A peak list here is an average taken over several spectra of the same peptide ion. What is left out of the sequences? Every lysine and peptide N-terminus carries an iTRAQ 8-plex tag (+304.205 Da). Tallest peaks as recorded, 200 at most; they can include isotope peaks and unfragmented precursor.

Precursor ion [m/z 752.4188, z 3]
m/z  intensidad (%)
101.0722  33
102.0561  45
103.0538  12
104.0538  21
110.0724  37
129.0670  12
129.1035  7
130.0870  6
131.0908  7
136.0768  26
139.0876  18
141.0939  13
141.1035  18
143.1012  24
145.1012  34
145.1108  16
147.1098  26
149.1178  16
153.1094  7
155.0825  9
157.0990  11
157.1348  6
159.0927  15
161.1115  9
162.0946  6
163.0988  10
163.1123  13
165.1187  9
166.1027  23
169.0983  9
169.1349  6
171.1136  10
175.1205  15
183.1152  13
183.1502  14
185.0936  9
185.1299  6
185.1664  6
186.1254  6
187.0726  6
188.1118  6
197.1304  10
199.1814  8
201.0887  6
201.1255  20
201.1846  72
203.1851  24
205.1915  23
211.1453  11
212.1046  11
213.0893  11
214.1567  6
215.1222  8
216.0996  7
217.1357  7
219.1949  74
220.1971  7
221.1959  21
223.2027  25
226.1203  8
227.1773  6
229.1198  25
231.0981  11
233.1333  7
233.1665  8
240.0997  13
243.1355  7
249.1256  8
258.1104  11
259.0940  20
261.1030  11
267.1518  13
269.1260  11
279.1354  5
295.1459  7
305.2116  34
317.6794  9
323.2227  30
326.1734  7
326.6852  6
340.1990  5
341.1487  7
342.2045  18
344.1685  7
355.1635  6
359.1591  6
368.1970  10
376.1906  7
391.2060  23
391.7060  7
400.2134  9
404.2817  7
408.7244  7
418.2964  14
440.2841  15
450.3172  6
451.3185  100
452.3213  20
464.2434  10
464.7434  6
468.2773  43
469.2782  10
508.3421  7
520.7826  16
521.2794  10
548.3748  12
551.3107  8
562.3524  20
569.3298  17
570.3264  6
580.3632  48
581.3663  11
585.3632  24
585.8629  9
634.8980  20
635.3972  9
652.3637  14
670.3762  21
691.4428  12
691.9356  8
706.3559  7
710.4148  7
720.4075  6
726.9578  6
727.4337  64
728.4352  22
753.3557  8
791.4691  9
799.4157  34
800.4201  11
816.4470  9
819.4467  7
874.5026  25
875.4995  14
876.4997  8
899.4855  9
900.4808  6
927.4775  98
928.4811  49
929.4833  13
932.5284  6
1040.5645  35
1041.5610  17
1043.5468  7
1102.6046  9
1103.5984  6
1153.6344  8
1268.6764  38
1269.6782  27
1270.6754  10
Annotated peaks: y1 451.3185, y2 580.3632, y3 727.4337, y4 874.5026, y6 1102.6046, b1 468.2773, b2 569.3298, b3 670.3762, b4 799.4157, b5 927.4775, b6 1040.5645, b7 1153.6344, b8 1268.6764, y2-H2O 562.3524, y3-NH3 710.4148, y9-NH3++ 720.4075, b2-H2O 551.3107, b3-H2O 652.3637, a1 440.2841, a5 899.4855, internal TEQ-H2O 341.1487, internal ILD 342.2045, internal TEQ 359.1591, internal DLF 376.1906, Imm-Q 101.0722, Imm-E 102.0561, Imm-Y 136.0768, intact tag 305.2116, y1 13C 452.3213, b1 13C 469.2782, b2 13C 570.3264, y2 13C 581.3663, y3 13C 728.4352, b4 13C 800.4201, y4 13C 875.4995, y4 13C2 876.4997, a5 13C 900.4808, b5 13C 928.4811, b5 13C2 929.4833, b6 13C 1041.5610, y6 13C 1103.5984, b8 13C 1269.6782, b8 13C2 1270.6754
Sequence: YTTEQILDLFFEK
Match confidence: near certain, 99%
Competing matches: none close
Modifications: only the fixed ones | Elemental formula: C92[13C]14H163N21[15N]2O30 | Theoretical neutral mass: 2254.2347 Da | Intensity explained: 43% | From protein: DNA-directed RNA polymerase subunit beta (rpoB, P0A8V2) | Species: Escherichia coli

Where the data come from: This sample is of Escherichia coli origin. Fragmentation: HCD.